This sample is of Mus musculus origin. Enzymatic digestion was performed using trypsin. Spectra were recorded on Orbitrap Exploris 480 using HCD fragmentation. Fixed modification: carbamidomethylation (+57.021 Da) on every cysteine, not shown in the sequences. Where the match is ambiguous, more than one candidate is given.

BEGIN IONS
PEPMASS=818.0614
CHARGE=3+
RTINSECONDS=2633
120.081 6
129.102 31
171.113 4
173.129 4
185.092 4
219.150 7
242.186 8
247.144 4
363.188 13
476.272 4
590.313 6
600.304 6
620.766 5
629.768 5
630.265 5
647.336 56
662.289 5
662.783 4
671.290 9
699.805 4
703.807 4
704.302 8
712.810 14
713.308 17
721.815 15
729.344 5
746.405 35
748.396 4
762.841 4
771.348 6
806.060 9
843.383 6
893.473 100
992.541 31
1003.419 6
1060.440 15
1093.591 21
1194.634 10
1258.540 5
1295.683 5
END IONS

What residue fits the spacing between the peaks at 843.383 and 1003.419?
Gap: 160.036 | Match: cysteine (C) with carbamidomethylation | Residue mass: 160.031

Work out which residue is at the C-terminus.
K = lysine.

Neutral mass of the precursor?
Using (m/z − 1.00728) × 3, the mass is 2451.162 Da.

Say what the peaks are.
{"120.081": "imm F", "129.102": "y1-H2O", "219.150": "internal-VF-CO", "242.186": "b2", "247.144": "internal-VF", "363.188": "y3", "476.272": "y4", "590.313": "y5", "600.304": "b5", "620.766": "b11-H2O 2+", "629.768": "b11 2+", "630.265": "b11 2+ M+1", "647.336": "y6", "671.290": "b12-H2O 2+", "721.815": "b13-H2O 2+", "729.344": "b6", "746.405": "y7", "771.348": "b14-H2O 2+", "843.383": "b7", "893.473": "y8", "992.541": "y9", "1003.419": "b8", "1060.440": "b9", "1093.591": "y10", "1194.634": "y11", "1258.540": "b11", "1295.683": "y12"}

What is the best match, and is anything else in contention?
{"LKENDENCGPTTTVFVGNISEK": "99%"}

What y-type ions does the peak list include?
y3, y4, y5, y6, y7, y8, y9, y10, y11 and y12.

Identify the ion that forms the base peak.
m/z 893.473 is y8: the last 8 residues (FVGNISEK), charge 1+.

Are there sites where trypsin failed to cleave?
1, after K2.

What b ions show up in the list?
b2, b5, b6, b7, b8, b9 and b11.